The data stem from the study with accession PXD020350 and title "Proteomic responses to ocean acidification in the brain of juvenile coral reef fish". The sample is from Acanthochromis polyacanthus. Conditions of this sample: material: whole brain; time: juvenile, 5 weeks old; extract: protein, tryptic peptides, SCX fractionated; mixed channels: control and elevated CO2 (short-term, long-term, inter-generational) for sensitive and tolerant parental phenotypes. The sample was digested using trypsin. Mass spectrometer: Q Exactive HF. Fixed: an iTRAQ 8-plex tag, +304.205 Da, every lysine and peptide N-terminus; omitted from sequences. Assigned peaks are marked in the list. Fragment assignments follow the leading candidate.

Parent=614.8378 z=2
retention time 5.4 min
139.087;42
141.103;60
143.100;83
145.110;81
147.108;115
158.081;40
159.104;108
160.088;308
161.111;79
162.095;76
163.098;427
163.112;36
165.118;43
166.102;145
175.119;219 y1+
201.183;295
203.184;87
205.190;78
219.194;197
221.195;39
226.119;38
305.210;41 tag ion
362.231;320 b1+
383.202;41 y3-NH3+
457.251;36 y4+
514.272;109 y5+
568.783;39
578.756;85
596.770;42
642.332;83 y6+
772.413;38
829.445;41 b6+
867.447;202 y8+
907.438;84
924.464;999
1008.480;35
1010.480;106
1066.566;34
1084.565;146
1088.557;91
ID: GPQQGGPQR 99%
Modifications: only the fixed ones
Precursor mass error: -1.3 ppm